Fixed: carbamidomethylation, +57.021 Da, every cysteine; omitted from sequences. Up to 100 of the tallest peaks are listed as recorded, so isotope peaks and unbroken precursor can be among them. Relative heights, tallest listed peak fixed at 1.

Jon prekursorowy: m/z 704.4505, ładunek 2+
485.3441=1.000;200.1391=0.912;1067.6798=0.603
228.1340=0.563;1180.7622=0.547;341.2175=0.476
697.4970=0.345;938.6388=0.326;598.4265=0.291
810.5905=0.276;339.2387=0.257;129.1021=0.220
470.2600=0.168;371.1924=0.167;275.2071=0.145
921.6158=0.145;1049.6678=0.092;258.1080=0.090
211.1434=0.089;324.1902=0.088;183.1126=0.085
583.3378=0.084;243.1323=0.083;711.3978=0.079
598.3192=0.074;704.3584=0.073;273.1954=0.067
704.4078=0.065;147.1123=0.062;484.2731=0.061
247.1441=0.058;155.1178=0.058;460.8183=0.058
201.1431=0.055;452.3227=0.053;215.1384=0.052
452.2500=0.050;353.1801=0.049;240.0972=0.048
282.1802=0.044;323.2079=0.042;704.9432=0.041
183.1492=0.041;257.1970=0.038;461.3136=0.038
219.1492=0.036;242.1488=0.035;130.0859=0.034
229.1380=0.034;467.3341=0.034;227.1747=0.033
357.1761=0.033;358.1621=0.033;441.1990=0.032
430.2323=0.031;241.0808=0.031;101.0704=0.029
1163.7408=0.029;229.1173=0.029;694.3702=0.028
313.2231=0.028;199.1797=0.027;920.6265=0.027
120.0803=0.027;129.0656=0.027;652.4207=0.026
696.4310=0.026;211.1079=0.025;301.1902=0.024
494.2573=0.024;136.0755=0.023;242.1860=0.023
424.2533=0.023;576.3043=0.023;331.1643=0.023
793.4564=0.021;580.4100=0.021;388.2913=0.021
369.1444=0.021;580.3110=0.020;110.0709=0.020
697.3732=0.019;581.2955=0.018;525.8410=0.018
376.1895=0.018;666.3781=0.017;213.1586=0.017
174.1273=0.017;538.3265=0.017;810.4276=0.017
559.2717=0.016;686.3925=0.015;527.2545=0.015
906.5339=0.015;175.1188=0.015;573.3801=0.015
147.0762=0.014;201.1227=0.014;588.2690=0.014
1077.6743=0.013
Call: NLLEQIVLPLKK [99%]
Molecular formula: C66H118N16O17; Calculated mass: 1406.8861 Da; Precursor error: +0.3 ppm; Share of listed intensity explained: 82%; Bond coverage: 10 of 11; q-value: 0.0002; Neutral mass: 1406.886 Da; Stretches of unproven order: N1-L2
Fragment assignments:
147.1123  y1
275.2071  y2
388.2913  y3
485.3441  y4
598.4265  y5
697.4970  y6
938.6388  y8
1067.6798  y9
1180.7622  y10
228.1340  b2
341.2175  b3
470.2600  b4
598.3192  b5
711.3978  b6
129.1021  y1-H2O
130.0859  y1-NH3
257.1970  y2-H2O
467.3341  y4-H2O
921.6158  y8-NH3
461.3136  y8-NH3^2+
1049.6678  y9-H2O
1163.7408  y10-NH3
211.1079  b2-NH3
323.2079  b3-H2O
324.1902  b3-NH3
452.2500  b4-H2O
580.3110  b5-H2O
581.2955  b5-NH3
694.3702  b6-NH3
906.5339  b8-NH3
200.1391  a2
313.2231  a3
183.1492  int. LP-CO
199.1797  int. LL-CO
211.1434  int. LP
213.1586  int. IV
215.1384  int. LE-CO
227.1747  int. LL
240.0972  int. EQ-H2O
242.1488  int. QI
242.1860  int. LK
243.1323  int. LE
258.1080  int. EQ
339.2387  int. PLK
353.1801  int. LEQ-H2O
371.1924  int. LEQ
452.3227  int. LPLK
484.2731  int. LLEQ
101.0704  imm Q
201.1431  a2 isotope
229.1380  b2 isotope

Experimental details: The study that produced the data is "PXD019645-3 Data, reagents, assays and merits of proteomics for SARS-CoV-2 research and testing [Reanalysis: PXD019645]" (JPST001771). Recorded for this sample: material: cells. Digestion of the proteins employed trypsin. The experiment used Orbitrap Fusion Lumos as its mass spectrometer.